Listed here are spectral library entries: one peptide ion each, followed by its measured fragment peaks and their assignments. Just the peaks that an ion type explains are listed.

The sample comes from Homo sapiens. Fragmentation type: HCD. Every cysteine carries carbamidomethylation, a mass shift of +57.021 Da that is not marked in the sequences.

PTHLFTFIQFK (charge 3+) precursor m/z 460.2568
101.072	5	imm Q
110.072	24	imm H
120.081	100	imm F
129.103	8	y1-H2O
130.087	6	y1-NH3
147.113	9	y1
171.113	1	a2
221.129	11	internal FT-CO
223.156	3	internal HL-CO
225.130	2	b4²⁺
231.114	4	internal FT-H2O
233.165	7	internal LF-CO
239.114	6	internal TH
242.151	10	internal IQ
248.140	3	internal QF-CO
249.124	8	internal FT
251.151	5	internal HL
261.160	4	internal LF
276.135	3	internal QF
276.171	3	y2-H2O
294.182	19	y2
298.664	2	b5²⁺
318.157	9	b3-H2O
336.167	27	b3
340.183	4	b6-H2O²⁺
349.188	2	b6²⁺
352.199	4	internal THL
362.208	3	internal LFT
389.219	7	internal FIQ
404.230	12	y3-H2O
405.214	17	y3-NH3
421.257	8	a4
422.241	11	y3
431.241	2	b4-H2O
449.252	19	b4
535.325	19	y4
568.325	4	a5
596.321	5	b5
679.358	6	b6-H2O
682.394	15	y5
697.368	4	b6
783.442	12	y6
826.428	3	b7-H2O
844.437	4	b7
912.499	2	y7-H2O
930.511	2	y7
1025.584	1	y8-H2O
Match confidence: 99%

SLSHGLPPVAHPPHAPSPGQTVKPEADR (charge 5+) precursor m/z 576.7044
110.072	47	imm H
157.097	19	internal PS-CO
173.129	20	a2
175.119	37	y1
185.092	15	internal PS
201.123	7	b2
209.104	17	internal AH
225.099	11	internal SH
235.119	15	internal HP
282.120	12	internal SHG
283.141	17	internal PGQ
290.144	8	y2
294.143	13	y5²⁺
308.171	10	internal HGL
332.172	7	internal HPP
346.689	18	b7²⁺
361.182	17	y3
395.211	18	b8²⁺
399.879	15	y11³⁺
403.209	18	internal AHPP
405.224	12	internal HGLP
461.241	11	y13³⁺
464.226	9	b5-H2O
476.591	9	b14³⁺
482.236	19	b5
502.277	19	internal PPVAH
548.798	11	b11²⁺
550.789	12	y10²⁺
567.324	16	a6
587.279	100	y5
590.308	9	y11-H2O²⁺
595.317	83	b6
599.315	87	y11²⁺
642.829	21	y12²⁺
691.357	30	y13²⁺
714.380	13	b14²⁺
715.374	40	y6
726.875	7	y14²⁺
730.047	12	y21³⁺
795.413	8	y15²⁺
814.440	14	y7
892.456	12	y17²⁺
915.492	17	y8
959.532	14	b10
1096.593	8	b11
Match confidence: 99%

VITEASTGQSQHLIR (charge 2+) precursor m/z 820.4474
110.072	8	imm H
159.077	8	internal AS
175.120	42	y1
185.166	82	a2
197.129	7	internal IT-H2O
203.104	31	internal TE-CO
213.088	10	internal TE-H2O
213.161	40	b2
215.141	7	internal IT
231.099	45	internal TE
251.152	9	internal HL
284.126	12	internal TEA-H2O
288.204	16	y2
296.200	9	b3-H2O
302.136	59	internal TEA
314.211	11	b3
401.287	25	y3
538.351	46	y4
666.415	11	y5
753.442	41	y6
881.501	10	y7
938.521	100	y8
1039.567	50	y9
1126.601	82	y10
1197.642	18	y11
Match confidence: 99%

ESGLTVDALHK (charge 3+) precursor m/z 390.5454
110.072	21	imm H
129.103	13	y1-H2O
130.087	7	y1-NH3
147.113	11	y1
189.088	5	a2
199.072	21	b2-H2O
234.651	7	y4²⁺
254.150	9	internal GLT-H2O
266.162	16	y2-H2O
272.162	7	internal GLT
284.173	32	y2
292.165	6	y5²⁺
316.153	4	internal TVD
322.189	5	internal ALH
341.699	9	y6²⁺
359.194	5	a4
369.179	5	b4-H2O
383.219	7	y7-H2O²⁺
387.191	4	b4
392.223	23	y7²⁺
397.259	9	y3
437.217	11	internal DALH
448.765	6	y8²⁺
468.295	19	y4
470.225	11	b5-H2O
477.277	8	y9²⁺
565.311	10	y5-H2O
583.322	100	y5
682.391	30	y6
783.439	30	y7
Match confidence: 99%